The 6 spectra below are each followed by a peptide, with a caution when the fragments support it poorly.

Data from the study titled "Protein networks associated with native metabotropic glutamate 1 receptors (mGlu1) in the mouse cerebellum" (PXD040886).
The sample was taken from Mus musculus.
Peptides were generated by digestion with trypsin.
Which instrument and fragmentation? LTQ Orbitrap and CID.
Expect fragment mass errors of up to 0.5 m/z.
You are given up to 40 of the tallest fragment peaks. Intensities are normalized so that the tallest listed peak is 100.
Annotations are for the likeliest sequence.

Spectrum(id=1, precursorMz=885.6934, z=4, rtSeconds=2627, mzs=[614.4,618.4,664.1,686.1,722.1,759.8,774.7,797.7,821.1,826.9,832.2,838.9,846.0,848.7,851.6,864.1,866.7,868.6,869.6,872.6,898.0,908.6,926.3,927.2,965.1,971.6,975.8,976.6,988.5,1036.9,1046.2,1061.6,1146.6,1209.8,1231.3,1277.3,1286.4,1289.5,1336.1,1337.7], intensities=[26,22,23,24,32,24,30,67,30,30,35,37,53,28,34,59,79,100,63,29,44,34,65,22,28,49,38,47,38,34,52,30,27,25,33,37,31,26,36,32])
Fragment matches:
- y6, 614.4
- y10, 926.3
- y13, 1209.8
- y22++, 1046.2
- y26+++, 851.6
- b26++, 1336.1
- y20-H2O++, 965.1
- b9 or b19++, 988.5
- y10 iso1, 927.2
Proposed sequence: SLM[Oxidation]DQLQGVVTNFGSGIPDFHAVLAGPGTPGN[Deamidated]GLR
Probability correct: 55%
Measured neutral mass: 3538.744 Da

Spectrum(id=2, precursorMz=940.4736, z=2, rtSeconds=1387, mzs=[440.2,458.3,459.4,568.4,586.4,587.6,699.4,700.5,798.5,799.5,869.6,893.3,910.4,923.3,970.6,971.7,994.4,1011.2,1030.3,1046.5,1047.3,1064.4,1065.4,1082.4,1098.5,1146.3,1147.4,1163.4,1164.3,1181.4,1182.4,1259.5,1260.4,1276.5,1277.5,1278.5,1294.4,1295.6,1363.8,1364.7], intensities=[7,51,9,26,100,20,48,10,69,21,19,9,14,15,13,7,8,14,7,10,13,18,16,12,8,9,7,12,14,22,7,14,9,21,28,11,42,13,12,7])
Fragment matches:
- y4, 458.3
- y5, 586.4
- y6, 699.4
- y7, 798.5
- y8, 869.6
- y9, 970.6
- y10, 1098.5
- y12, 1363.8
- b8, 910.4
- b9, 1011.2
- b10, 1082.4
- b11, 1181.4
- b12, 1294.4
- y4-H2O, 440.2
- y5-H2O, 568.4
- b8-NH3, 893.3
- b9-NH3, 994.4
- b10-H2O, 1064.4
- b11-H2O, 1163.4
- b11-NH3, 1164.3
- b12-H2O, 1276.5
- b12-NH3, 1277.5
- y4 iso1, 459.4
- y5 iso1, 587.6
- y6 iso1, 700.5
- y7 iso1, 799.5
- y9 iso1, 971.7
- b11 iso1, 1182.4
- b12-NH3 iso1, 1278.5
- b12 iso1, 1295.6
- y12 iso1, 1364.7
Proposed sequence: TNETAC[Trioxidation]NQTAVIKPLTK
Probability correct: 80%
Measured neutral mass: 1878.933 Da

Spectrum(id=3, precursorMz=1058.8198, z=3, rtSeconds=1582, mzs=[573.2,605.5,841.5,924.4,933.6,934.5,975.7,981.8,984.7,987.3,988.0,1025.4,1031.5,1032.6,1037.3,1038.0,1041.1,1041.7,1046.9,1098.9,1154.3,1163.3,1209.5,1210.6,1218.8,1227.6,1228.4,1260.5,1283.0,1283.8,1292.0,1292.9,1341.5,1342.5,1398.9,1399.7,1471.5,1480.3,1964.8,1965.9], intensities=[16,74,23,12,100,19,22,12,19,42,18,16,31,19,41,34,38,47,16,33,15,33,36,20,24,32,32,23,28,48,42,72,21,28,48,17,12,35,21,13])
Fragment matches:
- y11, 1209.5
- y11++, 605.5
- y17++, 933.6
- y19++, 1041.1
- y20++, 1098.9
- y21++, 1163.3
- y22++, 1227.6
- y23++, 1292.0
- y24++, 1341.5
- y25++, 1398.9
- y26++, 1480.3
- y26+++, 987.3
- b17, 1964.8
- b18++, 1031.5
- y17-H2O++, 924.4
- y21-H2O++, 1154.3
- y22-H2O++, 1218.8
- y23-H2O++, 1283.0
- b5-H2O, 573.2
- y7 or y15++, 841.5
- y26-H2O++ or y26-NH3++, 1471.5
- y11 iso1, 1210.6
- b17 iso1, 1965.9
Proposed sequence: TLYNVEEEDNTPSTHFSPPSSPSM[Oxidation]VVHR via the M+1 peak
Probability correct: 90%
Molecular formula: C136H205N37O49S
Protein: Metabotropic glutamate receptor 1 (Grm1, P97772)
Measured neutral mass: 3173.438 Da (M+1 peak)
Order not fixed by the main ion series: T1-L2, N10-T11, P12-S17, P19-R28

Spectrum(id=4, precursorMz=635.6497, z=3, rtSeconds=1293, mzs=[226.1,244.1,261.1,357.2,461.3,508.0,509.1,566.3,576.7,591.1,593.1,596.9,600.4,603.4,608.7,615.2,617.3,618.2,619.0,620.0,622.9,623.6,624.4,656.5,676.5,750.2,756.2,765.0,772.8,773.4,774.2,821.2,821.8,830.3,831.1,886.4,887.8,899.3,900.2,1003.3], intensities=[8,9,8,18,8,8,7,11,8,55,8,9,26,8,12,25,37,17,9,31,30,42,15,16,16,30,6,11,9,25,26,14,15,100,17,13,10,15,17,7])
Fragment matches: no ion series assigned
Proposed sequence: unknown
Measured neutral mass: 1903.927 Da

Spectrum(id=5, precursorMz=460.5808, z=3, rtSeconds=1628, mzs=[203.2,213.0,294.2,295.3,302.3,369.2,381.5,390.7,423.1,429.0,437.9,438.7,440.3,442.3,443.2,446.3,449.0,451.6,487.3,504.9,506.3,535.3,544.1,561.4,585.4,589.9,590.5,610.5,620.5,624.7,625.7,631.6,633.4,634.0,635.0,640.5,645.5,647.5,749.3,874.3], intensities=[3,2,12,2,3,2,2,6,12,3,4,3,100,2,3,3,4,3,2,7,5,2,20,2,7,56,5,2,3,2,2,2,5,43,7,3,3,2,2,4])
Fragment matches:
- y2, 294.2
- y4, 506.3
- y5, 620.5
- y6, 749.3
- y10++, 585.4
- y11++, 634.0
- b6, 631.6
- b8++, 437.9
- b10++, 544.1
Proposed sequence: LPGHLLENPN[Deamidated]FK
Probability correct: 95%
Molecular formula: C64H98N16O18
Protein: Metabotropic glutamate receptor 1 (Grm1, P97772)
Measured neutral mass: 1378.721 Da
Order not fixed by the main ion series: G3-L6, P9-N10, F11-K12

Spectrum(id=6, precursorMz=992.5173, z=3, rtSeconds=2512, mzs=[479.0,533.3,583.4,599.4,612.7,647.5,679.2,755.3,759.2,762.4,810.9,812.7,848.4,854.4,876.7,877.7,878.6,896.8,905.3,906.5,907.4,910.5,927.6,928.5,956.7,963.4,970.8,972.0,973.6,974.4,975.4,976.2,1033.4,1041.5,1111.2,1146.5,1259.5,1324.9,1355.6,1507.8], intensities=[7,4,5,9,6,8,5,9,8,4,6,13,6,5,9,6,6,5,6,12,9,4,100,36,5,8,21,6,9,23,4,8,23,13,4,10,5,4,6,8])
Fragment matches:
- y4, 533.3
- y7, 848.4
- y8, 905.3
- y10, 1033.4
- y11, 1146.5
- y12, 1259.5
- y14, 1507.8
- y15++, 810.9
- y21++, 1111.2
- b6, 599.4
- b8, 755.3
- b14, 1355.6
- b18-H2O++, 906.5
Proposed sequence: M[Oxidation]VVT[Dehydrated]AVGVNSQTGIIFTLLGAGGEEEEKK
Probability correct: 25%
Competing matches: M[Oxidation]VVTAVGVNSQT[Dehydrated]GIIFTLLGAGGEEEEKK (prob. 5%)
Too few site-determining ions to place the modification firmly.
Measured neutral mass: 2974.530 Da